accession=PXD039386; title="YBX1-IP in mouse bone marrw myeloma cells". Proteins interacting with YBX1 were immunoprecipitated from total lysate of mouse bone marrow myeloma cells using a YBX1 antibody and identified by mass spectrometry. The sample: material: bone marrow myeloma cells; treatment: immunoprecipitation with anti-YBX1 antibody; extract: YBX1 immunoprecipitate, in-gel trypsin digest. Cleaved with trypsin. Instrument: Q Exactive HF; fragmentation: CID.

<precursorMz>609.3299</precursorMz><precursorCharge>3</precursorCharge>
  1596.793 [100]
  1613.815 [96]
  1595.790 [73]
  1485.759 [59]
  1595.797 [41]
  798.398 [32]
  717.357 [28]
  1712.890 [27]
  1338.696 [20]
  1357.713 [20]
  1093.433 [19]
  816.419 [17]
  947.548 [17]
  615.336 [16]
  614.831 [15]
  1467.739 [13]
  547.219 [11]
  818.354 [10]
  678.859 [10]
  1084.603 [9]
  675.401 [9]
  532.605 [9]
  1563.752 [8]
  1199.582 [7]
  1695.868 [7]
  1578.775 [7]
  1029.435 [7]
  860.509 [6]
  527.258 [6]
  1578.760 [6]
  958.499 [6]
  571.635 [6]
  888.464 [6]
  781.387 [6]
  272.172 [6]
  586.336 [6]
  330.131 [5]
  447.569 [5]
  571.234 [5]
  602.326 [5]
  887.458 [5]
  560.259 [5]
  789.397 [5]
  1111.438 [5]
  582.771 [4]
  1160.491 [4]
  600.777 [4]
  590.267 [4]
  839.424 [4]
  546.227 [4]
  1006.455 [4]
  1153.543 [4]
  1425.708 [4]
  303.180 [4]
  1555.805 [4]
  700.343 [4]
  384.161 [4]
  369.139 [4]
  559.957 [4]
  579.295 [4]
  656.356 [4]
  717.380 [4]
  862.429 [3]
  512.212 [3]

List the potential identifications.
LVQEQGSHSK(cam)FQKPR 0.85

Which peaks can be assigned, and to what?
* 272.172 = y2
* 675.401 = y5
* 860.509 = y6
* 947.548 = y7
* 1084.603 = y8
* 614.831 = y10++
* 678.859 = y11++
* 1485.759 = y12
* 1613.815 = y13
* 1712.890 = y14
* 571.635 = y14+++
* 1338.696 = y11-H2O
* 1467.739 = y12-H2O
* 1595.797 = y13-H2O
* 1596.793 = y13-NH3
* 798.398 = y13-H2O++
* 1695.868 = y14-NH3
* 615.336 = y10++ isotope